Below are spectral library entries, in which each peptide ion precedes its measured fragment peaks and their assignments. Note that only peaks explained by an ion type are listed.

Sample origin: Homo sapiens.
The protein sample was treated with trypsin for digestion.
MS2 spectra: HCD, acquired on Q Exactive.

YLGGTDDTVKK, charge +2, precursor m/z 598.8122
249.160 = 1.00 a2,
136.076 = 0.94 imm. Y,
920.468 = 0.94 y9,
129.102 = 0.30 y1-H2O,
86.097 = 0.24 imm. L/I,
277.155 = 0.20 b2,
84.081 = 0.15 imm. K-NH3,
147.113 = 0.14 y1,
517.281 = 0.11 y10 2+,
1033.555 = 0.11 y10,
902.460 = 0.11 y9-H2O,
460.736 = 0.10 y9 2+,
275.208 = 0.08 y2,
863.450 = 0.08 y8,
474.230 = 0.08 b5-H2O,
130.086 = 0.07 y1-NH3,
475.325 = 0.05 y4,
141.066 = 0.04 internal GT-H2O,
806.421 = 0.04 y7,
159.077 = 0.04 internal GT,
590.347 = 0.04 y5
Confidence: high